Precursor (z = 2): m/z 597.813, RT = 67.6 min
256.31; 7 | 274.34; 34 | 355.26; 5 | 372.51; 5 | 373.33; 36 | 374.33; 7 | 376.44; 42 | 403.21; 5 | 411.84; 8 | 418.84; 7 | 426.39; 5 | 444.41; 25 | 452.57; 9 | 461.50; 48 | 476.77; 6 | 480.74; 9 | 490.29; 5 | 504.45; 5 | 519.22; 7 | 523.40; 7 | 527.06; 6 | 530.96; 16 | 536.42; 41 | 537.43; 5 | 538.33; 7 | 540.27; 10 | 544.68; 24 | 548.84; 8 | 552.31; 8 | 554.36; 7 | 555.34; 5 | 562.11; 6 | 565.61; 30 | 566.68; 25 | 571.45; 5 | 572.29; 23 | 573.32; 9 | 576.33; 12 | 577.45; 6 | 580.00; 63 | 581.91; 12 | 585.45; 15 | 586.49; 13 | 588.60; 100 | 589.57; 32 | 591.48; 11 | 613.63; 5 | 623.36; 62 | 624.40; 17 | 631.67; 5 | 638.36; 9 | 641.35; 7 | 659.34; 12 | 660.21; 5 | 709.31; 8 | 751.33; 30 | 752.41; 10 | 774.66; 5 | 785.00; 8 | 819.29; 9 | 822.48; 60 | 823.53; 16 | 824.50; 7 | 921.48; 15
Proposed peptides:
- SWVAQSC(cam)K(tmt) (confidence 0.99)
Molecular formula: C49[13C]4H84N13[15N]O15S; Calculated mass: 1193.6066 Da; Matched intensity: 59%; Bonds covered: 6 of 7; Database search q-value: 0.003; Source protein: Frizzled-1 (Fzd1, O70421); Measured neutral mass: 1193.611 Da
Annotation:
* 274.34 = b2
* 355.26 = b3-18
* 373.33 = b3
* 374.33 = b3 13C
* 376.44 = y1 or y4^2
* 411.84 = y5^2
* 426.39 = b4-18
* 444.41 = b4
* 461.50 = y6^2
* 536.42 = y2
* 537.43 = y2 13C
* 572.29 = b5
* 573.32 = b5 13C
* 588.60 = precursor-18^2
* 623.36 = y3
* 624.40 = y3 13C
* 641.35 = b6-18
* 659.34 = b6
* 660.21 = b6 13C
* 751.33 = y4
* 752.41 = y4 13C
* 819.29 = b7
* 822.48 = y5
* 823.53 = y5 13C
* 921.48 = y6

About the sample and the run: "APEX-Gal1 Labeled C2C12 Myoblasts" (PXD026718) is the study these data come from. This sample is of Mus musculus origin. Experimental condition: strain: C2C12; material: myoblast cells; treatment: APEX-galectin-1 proximity labeling; extract: streptavidin enrichment of biotinylated proteins. Digestion enzyme: trypsin. Which instrument and fragmentation? Orbitrap Fusion and CID. MS2 resolution: low (0.5 m/z tolerance).